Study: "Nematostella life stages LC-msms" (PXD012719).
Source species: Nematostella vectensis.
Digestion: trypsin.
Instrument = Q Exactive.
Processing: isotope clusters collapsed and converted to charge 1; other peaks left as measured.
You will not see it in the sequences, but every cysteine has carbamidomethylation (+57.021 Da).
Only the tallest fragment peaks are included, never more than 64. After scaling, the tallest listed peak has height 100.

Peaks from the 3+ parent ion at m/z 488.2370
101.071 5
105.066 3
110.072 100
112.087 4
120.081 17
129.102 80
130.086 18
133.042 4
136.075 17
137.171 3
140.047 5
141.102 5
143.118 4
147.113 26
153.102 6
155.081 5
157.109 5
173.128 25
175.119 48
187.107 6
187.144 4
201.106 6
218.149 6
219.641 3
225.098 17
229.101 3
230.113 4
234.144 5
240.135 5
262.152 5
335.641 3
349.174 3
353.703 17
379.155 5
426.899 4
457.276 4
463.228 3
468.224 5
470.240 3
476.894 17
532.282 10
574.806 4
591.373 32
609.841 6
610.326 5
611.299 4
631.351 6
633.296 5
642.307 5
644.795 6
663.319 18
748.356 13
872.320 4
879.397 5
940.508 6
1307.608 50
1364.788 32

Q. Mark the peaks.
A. 175.119 y1 +R; 591.373 y4 +FLR; 353.703 y5^2+ +D; 663.319 y10^2+; 225.098 b2 +HS; 379.155 b6^2+; 644.795 b10^2+; 157.109 y1-H2O; 110.072 imm(H); 112.087 imm(R-NH3); 120.081 imm(F); 133.042 imm(C(cam))

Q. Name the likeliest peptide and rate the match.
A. HSTCRDDFLRR (prob. 0.98)

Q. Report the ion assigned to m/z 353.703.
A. The peak at m/z 353.703 is y5^2+: the last 5 residues (DFLRR), charge 2+.

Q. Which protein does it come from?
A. Large ribosomal subunit protein eL21 (NEMVEDRAFT_v1g237086, A7SBD1), residues 98 to 108.

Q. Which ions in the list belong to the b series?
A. b2, b6 and b10.

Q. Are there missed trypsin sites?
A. Yes, 2; the enzyme did not cut after R5 and R10.